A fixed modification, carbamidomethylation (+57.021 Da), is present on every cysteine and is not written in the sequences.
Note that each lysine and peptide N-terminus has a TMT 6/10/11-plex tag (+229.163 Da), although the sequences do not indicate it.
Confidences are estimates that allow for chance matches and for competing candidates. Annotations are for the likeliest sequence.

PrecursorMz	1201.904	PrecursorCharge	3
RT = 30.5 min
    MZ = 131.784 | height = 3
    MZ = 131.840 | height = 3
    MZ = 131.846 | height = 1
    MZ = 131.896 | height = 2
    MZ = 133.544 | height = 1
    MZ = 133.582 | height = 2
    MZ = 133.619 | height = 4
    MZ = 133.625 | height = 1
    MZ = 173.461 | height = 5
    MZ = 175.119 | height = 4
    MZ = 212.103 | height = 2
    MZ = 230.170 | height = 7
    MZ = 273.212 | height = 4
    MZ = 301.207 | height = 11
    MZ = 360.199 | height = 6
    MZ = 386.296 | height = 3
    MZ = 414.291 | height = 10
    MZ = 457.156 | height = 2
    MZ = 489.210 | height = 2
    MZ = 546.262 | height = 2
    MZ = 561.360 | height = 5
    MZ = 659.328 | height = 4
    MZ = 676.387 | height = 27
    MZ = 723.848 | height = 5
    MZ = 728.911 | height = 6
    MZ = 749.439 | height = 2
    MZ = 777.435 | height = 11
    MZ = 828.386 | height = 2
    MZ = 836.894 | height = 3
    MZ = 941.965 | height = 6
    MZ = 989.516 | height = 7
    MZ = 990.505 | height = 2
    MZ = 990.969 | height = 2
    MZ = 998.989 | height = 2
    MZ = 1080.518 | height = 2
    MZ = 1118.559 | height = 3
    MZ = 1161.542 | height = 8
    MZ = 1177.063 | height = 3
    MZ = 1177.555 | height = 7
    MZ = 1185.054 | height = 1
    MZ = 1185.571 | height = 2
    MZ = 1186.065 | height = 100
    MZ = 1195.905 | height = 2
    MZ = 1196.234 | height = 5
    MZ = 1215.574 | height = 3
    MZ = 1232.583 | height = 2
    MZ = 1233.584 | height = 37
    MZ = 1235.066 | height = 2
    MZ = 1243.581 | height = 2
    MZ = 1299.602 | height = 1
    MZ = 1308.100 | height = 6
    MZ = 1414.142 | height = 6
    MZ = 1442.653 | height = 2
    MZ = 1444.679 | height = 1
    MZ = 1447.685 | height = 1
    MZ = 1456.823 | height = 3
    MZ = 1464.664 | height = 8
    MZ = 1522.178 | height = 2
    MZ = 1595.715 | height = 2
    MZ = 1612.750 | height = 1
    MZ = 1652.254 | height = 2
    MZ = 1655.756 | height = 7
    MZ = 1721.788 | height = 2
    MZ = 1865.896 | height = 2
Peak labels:
175.119  y1
360.199  y3
546.262  y5
1161.542  y11
659.328  y12(2+)
723.848  y13(2+)
836.894  y15(2+)
941.965  y17(2+)
998.989  y18(2+)
1080.518  y19(2+)
1186.065  y21(2+)
1243.581  y22(2+)
1308.100  y23(2+)
1414.142  y25(2+)
1464.664  y26(2+)
1522.178  y27(2+)
1595.715  y28(2+)
1652.254  y29(2+)
301.207  b1
414.291  b2
561.360  b3
676.387  b4
777.435  b5
989.516  b7
1118.559  b8
1233.584  b9
1444.679  b11
1721.788  b13
1655.756  y15-NH3
828.386  y15-NH3(2+)
1865.896  y17-NH3
1177.063  y21-H2O(2+)
1177.555  y21-NH3(2+)
1235.066  y22-NH3(2+)
1215.574  b9-H2O
273.212  a1
386.296  a2
749.439  a5
1195.905  precursor-H2O(3+)
1196.234  precursor-NH3(3+)
212.103  internal-PN
457.156  internal-PDED
489.210  internal-PNYN
230.170  cleaved tag
Candidate: AIFDTPDEDPNYNPLPEERPGGFAWGEGQR - 99%
Formula: C158[13C]4H232N41[15N]O52; Share of listed intensity explained: 87%; Bonds covered: 18 of 29; Order taken from the database: P6-D7, P10-N11, P14-L15, P16-E17, P20-W25, G26-E27, G28-Q29

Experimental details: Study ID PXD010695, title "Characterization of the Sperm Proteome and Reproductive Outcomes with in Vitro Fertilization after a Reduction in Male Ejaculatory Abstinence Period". The sample derives from Homo sapiens. Conditions of this sample: material: sperm from semen; clinical group: normal. Enzyme used for proteolysis: trypsin. The mass spectrometer used was Orbitrap Fusion, with HCD as the fragmentation method.